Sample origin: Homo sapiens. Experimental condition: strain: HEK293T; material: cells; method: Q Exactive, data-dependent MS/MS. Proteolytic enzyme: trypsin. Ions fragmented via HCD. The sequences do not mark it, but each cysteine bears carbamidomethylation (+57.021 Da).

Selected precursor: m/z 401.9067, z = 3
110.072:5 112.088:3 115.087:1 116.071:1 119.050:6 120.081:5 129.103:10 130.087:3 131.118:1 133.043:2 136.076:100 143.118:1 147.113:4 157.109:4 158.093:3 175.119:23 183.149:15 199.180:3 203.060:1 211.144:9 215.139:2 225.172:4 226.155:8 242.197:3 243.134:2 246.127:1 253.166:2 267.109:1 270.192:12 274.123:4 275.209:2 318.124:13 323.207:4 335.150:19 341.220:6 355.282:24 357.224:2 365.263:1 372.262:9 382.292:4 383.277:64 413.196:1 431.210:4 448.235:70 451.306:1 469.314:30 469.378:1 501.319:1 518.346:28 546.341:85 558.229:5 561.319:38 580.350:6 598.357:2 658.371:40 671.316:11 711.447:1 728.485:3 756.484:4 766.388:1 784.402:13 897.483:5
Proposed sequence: RLIYPLLCR
Confidence: confident
Competing matches: none in contention
Modifications: only the fixed ones | Formula: C55H94N16O12S | Matched intensity: 78% | Bond coverage: 7 of 8 | Protein's organism: Homo sapiens | Precursor neutral mass: 1202.698 Da
Ions assigned: 112.088 = imm R-17 | 133.043 = imm C(cam) | 136.076 = imm Y | 157.109 = y1-18 | 158.093 = y1-17 | 175.119 = y1 | 183.149 = int. PL-28 | 211.144 = int. PL | 242.197 = a2 | 246.127 = int. LC-28 | 253.166 = b2-17 | 270.192 = b2 | 274.123 = int. LC | 318.124 = y2-17 | 335.150 = y2 | 355.282 = a3 | 365.263 = b3-18 | 383.277 = b3 | 431.210 = y3-17 | 448.235 = y3 | 518.346 = a4 | 546.341 = b4 | 561.319 = y4 | 658.371 = y5 | 728.485 = a6 | 756.484 = b6